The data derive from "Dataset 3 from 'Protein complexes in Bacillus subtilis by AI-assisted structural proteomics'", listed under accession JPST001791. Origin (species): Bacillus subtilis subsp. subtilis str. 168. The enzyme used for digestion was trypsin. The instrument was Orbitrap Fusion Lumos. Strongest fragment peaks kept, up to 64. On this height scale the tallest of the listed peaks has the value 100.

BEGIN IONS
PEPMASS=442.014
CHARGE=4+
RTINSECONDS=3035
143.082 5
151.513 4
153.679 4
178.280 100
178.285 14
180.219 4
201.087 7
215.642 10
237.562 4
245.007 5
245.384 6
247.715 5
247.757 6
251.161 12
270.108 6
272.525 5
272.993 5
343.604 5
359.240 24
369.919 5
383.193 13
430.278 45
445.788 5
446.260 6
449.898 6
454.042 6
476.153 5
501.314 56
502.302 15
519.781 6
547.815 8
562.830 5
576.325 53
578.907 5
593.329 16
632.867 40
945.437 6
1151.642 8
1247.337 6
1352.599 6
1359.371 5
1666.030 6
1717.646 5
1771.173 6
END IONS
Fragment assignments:
- 359.240: y3 +ALR
- 430.278: y4 +A
- 215.642: y4 2+
- 501.314: y5 +A
- 251.161: y5 2+
- 547.815: b10 2+
- 1151.642: b11 +G
- 576.325: b11 2+
- 632.867: b12 2+ +I
- 143.082: int AA
- 201.087: int AE
Peptide call: KIKEPNALAEGIAAALR
Probability correct: 90%
Modifications: none | Chemical formula: C78H137N23O23 | Calculated monoisotopic mass: 1764.0258 Da | Matched intensity: 47% | Bond coverage: 5 of 16 | Taxon: Bacillus subtilis | Precursor neutral mass: 1764.027 Da | Order taken from the database: K1-E10, A15-R17